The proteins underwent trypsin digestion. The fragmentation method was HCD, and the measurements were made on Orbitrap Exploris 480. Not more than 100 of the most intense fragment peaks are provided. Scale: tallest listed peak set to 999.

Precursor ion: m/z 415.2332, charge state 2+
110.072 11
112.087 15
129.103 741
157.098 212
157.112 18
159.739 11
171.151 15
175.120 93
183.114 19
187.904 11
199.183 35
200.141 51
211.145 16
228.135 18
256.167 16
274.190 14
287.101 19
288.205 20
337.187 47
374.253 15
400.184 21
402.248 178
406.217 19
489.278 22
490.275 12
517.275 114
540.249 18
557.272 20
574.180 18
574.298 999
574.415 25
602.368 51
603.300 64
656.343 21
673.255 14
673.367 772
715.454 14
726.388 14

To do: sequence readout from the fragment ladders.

The precursor has m/z 415.2332 and charge 2+, which gives a neutral mass of 828.452 Da.

y series, read from the C-terminus, starting from water plus a proton (19.018):
y1 175.120: +156.102 = R
y2 288.205: +113.085 = L/I
y3 402.248: +114.043 = N
y4 517.275: +115.027 = D
y5 574.298: +57.023 = G
y6 673.367: +99.069 = V
Remainder from the last y ion to MH+: 156.09 = a gap that could be R, or G + V

The b series is read from the N-terminus and starts from a proton (1.007):
b 157.098: +156.091 = a gap that could be R, or G + V
b 256.167: +99.069 = V

What the steps support is <156.091>VGDNLR; they leave the rest open. Mass does not tell L from I, so L stands for either.

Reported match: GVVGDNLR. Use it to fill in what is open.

GV accounts for the 156.091 gap (calc. 156.090).
Its calculated mass is 828.445 Da, and the precursor gives 828.452.

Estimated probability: 99%
What each peak is: imm(R-17) 112.09, a2 129.10, b2 157.10, y1 175.12, internal NL-28 200.14, internal NL 228.14, b3 256.17, internal GDN 287.10, y2 288.21, y6^2+ 337.19, internal GDNL 400.18, y3 402.25, y4 517.28, y5-17 557.27, y5 574.30, y6-17 656.34, y6 673.37